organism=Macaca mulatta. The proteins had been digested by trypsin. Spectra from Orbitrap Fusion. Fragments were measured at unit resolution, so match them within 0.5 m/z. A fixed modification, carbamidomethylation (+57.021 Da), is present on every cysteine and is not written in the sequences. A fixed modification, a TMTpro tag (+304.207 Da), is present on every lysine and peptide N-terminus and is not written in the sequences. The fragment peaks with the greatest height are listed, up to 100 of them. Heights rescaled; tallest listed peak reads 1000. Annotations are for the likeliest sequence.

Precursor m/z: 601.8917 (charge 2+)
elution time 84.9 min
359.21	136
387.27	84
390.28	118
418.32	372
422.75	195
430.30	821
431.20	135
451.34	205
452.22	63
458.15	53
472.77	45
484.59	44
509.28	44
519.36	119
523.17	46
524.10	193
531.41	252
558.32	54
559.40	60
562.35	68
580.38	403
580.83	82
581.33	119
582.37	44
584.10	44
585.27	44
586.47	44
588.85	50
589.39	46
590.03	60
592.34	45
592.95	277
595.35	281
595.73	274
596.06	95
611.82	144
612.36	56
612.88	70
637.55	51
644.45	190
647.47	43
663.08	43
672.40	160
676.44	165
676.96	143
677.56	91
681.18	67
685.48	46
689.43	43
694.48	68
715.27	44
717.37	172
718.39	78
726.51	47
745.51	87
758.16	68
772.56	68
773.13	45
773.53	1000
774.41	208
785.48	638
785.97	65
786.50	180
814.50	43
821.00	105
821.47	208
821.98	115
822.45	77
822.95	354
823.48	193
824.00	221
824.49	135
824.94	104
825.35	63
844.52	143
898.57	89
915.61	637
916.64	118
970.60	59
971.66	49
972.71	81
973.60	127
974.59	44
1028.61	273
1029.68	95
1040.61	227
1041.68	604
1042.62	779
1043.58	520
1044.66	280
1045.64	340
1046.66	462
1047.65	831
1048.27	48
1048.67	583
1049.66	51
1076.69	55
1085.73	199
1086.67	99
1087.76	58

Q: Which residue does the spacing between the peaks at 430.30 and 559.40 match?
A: Between the peaks lies a gap of 129.10, matching glutamate (E), for which the residue mass is 129.04.

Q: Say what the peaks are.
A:
mz,ion
359.21,y3
390.28,a1
418.32,b1
430.30,y4
431.20,y4 13C
531.41,b2
559.40,y5
592.95,parent-H2O^2+
644.45,b3
672.40,y6
745.51,a4
773.53,b4
774.41,b4 13C
785.48,y7
844.52,b5
915.61,b6
916.64,b6 13C
1028.61,b7
1029.68,b7 13C

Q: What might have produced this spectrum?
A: ILLEAAIR (almost certain)